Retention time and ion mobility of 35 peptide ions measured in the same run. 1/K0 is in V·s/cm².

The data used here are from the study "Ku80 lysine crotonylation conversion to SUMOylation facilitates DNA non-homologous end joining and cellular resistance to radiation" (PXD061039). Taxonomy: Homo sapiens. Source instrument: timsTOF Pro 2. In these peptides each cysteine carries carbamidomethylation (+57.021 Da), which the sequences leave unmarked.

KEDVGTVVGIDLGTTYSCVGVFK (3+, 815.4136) RT 66.1 min; 1/K0 = 0.958
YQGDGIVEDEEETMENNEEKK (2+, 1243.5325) RT 29.9 min; 1/K0 = 1.254
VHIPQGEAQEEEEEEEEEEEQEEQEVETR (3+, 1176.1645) RT 36.2 min; 1/K0 = 1.065
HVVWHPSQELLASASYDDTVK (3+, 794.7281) RT 38.9 min; 1/K0 = 1.048
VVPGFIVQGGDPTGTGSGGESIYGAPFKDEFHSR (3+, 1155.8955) RT 58.7 min; 1/K0 = 1.146
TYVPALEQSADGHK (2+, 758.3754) RT 16.4 min; 1/K0 = 1.043
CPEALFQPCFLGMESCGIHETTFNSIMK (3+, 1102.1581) RT 78.4 min; 1/K0 = 1.118
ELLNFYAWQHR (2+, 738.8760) RT 48.9 min; 1/K0 = 1.053
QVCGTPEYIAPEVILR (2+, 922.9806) RT 57.2 min; 1/K0 = 1.128
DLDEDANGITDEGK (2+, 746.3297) RT 21.7 min; 1/K0 = 1.021
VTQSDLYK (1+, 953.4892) RT 7.9 min; 1/K0 = 1.125
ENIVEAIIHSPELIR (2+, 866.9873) RT 75.6 min; 1/K0 = 1.159
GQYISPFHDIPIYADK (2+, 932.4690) RT 51.8 min; 1/K0 = 1.152
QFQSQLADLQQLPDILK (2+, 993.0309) RT 76.9 min; 1/K0 = 1.190
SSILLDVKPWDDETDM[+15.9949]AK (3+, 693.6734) RT 51.2 min; 1/K0 = 0.891
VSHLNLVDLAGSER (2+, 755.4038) RT 33.9 min; 1/K0 = 1.043
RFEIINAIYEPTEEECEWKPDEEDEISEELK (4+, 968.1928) RT 68.7 min; 1/K0 = 0.927
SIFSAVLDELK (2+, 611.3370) RT 79.2 min; 1/K0 = 0.953
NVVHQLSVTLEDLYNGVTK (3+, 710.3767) RT 78.3 min; 1/K0 = 0.993
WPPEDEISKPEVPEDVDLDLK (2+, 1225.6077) RT 59.5 min; 1/K0 = 1.295
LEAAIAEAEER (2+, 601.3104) RT 20.2 min; 1/K0 = 0.929
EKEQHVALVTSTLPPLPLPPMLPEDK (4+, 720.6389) RT 75.6 min; 1/K0 = 0.860
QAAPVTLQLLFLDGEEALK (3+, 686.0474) RT 84.5 min; 1/K0 = 1.000
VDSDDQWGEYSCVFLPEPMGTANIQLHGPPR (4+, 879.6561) RT 74.6 min; 1/K0 = 1.094
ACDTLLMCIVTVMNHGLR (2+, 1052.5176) RT 83.1 min; 1/K0 = 1.306
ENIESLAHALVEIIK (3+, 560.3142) RT 80.8 min; 1/K0 = 0.835
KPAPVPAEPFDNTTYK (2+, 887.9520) RT 23.8 min; 1/K0 = 1.090
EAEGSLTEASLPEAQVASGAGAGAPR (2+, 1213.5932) RT 41.3 min; 1/K0 = 1.273
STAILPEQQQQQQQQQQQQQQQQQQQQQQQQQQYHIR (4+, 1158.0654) RT 19.4 min; 1/K0 = 0.985
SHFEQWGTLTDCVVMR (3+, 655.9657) RT 54.8 min; 1/K0 = 0.852
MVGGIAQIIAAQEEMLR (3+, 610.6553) RT 79.3 min; 1/K0 = 0.887
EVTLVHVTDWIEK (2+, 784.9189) RT 53.7 min; 1/K0 = 1.059
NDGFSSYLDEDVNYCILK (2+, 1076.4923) RT 68.3 min; 1/K0 = 1.226
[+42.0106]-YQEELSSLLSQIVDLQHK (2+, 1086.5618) RT 74.5 min; 1/K0 = 1.240
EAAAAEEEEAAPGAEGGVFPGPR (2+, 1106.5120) RT 34.6 min; 1/K0 = 1.201